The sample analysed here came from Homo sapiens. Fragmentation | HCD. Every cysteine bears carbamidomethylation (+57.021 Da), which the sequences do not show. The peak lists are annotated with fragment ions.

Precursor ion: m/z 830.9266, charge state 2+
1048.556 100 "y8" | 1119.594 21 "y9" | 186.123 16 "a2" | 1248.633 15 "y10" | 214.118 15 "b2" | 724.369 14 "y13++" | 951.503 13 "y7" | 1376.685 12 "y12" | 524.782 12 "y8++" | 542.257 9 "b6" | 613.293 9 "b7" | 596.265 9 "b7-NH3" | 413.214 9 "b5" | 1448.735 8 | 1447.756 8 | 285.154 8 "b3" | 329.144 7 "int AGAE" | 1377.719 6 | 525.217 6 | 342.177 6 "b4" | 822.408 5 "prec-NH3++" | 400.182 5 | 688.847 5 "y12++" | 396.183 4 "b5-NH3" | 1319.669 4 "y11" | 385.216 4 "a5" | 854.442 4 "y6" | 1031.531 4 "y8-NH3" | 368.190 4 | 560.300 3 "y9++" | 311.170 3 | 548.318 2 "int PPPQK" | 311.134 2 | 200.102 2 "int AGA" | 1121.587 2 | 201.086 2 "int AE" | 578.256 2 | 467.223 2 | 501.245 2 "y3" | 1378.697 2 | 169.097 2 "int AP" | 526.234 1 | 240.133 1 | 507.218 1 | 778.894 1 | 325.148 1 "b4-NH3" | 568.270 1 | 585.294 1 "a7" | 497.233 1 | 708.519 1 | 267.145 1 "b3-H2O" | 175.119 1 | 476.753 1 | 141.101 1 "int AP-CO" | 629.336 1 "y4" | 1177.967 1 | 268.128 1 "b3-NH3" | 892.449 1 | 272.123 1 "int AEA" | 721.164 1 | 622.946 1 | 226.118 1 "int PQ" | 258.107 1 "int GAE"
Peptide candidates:
* NVAGAEAPPPQKRYY - confident
Mods: none; Monoisotopic mass: 1659.8369 Da; Precursor mass error: +1.0 ppm; Bond coverage: 10 of 14; Order taken from the database: N1-V2, P10-Q11, R13-Y15